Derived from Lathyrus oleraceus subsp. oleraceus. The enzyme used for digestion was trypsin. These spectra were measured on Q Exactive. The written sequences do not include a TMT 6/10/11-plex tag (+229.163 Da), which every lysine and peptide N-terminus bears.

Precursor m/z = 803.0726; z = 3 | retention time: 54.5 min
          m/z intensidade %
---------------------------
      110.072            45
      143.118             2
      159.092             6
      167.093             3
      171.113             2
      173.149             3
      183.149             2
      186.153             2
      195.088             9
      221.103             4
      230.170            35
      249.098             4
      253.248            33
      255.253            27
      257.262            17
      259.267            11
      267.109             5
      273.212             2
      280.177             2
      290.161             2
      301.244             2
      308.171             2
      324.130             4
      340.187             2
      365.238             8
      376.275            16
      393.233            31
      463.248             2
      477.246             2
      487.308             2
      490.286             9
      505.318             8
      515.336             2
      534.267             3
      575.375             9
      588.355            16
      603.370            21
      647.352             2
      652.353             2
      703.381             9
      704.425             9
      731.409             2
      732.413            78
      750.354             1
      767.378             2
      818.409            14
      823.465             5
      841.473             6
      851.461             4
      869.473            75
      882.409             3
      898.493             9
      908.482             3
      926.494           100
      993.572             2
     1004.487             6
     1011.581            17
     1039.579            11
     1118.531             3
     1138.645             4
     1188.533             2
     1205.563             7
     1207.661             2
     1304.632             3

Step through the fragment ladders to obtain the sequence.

The precursor is at m/z 803.0726, its charge is 3+, and its neutral mass is 2406.196 Da.

y ladder from the C-terminus, baseline water + proton = 19.018:
y1 376.275: +357.257 = K(+229.16)
y2 505.318: +129.043 = E
y3 652.353: +147.035 = M(+15.99)
y4 767.378: +115.025 = D
y5 882.409: +115.031 = D
Between the last y ion and the whole peptide (MH+): 1524.79 = an unresolved gap

The b ions, taken from the N-terminus, build up from a proton (1.007):
b1 393.233: +392.226 = Y with the terminal +229.16
b2 490.286: +97.053 = P
b3 603.370: +113.084 = L/I
b4 732.413: +129.043 = E
b5 869.473: +137.060 = H
b6 926.494: +57.021 = G
b7 1039.579: +113.085 = L/I
b8 1138.645: +99.066 = V

b 1138.645 plus y 882.409 differs from the neutral mass plus two protons by 387.16 = an unresolved gap

These steps get as far as YPLEHGLV(387.16 Da)DDM(+15.99)EK, leaving the gaps open. Mass does not tell L from I, so L stands for either.

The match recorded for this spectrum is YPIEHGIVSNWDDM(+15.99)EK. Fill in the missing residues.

Gap 387.16 -> SNW (387.154)
Total: 2406.193 Da calculated, 2406.196 Da from the precursor.

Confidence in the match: 99%
Peaks accounted for: 110.072 (imm(H)), 143.118 (internal-GI-CO), 159.092 (imm(W)), 167.093 (internal-HG-CO), 171.113 (internal-GI), 195.088 (internal-HG), 230.170 (intact tag), 249.098 (internal-EH-H2O), 267.109 (internal-EH), 308.171 (internal-HGI), 324.130 (internal-EHG), 340.187 (internal-PIE), 365.238 (a1), 376.275 (y1), 393.233 (b1), 477.246 (internal-PIEH), 487.308 (y2-H2O), 490.286 (b2), 505.318 (y2), 534.267 (internal-PIEHG), 575.375 (a3), 588.355 (y3-CH4SO), 603.370 (b3), 647.352 (internal-PIEHGI), 652.353 (y3), 703.381 (y4-CH4SO), 732.413 (b4), 750.354 (y4-NH3), 767.378 (y4), 818.409 (y5-CH4SO), 841.473 (a5), 851.461 (b5-H2O), 869.473 (b5), 882.409 (y5), 898.493 (a6), 908.482 (b6-H2O), 926.494 (b6), 1004.487 (y6-CH4SO), 1011.581 (a7), 1039.579 (b7), 1118.531 (y7-CH4SO), 1138.645 (b8), 1205.563 (y8-CH4SO), 1207.661 (b9-H2O), 1304.632 (y9-CH4SO)